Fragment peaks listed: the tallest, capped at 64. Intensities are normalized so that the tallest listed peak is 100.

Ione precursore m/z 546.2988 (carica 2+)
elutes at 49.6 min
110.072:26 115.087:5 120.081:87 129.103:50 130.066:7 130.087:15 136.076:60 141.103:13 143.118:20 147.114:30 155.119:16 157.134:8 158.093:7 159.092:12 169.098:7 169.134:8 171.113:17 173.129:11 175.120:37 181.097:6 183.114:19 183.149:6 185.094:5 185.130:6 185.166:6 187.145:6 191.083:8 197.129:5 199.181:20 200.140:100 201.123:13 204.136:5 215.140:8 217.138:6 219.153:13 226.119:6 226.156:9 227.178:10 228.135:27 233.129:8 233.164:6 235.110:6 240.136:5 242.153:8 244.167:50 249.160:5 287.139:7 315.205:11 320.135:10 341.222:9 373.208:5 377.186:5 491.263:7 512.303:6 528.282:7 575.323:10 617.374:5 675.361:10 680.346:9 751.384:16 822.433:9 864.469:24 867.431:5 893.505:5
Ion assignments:
- 147.114: y1 +K
- 244.167: y2 +P
- 315.205: y3 +A
- 680.346: y6 +MSF
- 751.384: y7 +A
- 864.469: y8 +L
- 228.135: b2 +NI
- 341.222: b3 +L
- 129.103: y1-H2O
- 130.087: y1-NH3
- 226.156: y2-H2O
- 200.140: a2
- 120.081: Imm-F
Putative IDs:
1) NILAMSFAPK - high
PTMs: none; Chemical formula: C50H82N12O13S; Monoisotopic mass: 1090.5845 Da; Bond coverage: 6 of 9; Neutral mass: 1090.583 Da

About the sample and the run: Proteolysis: trypsin. Fragment ions were generated by HCD.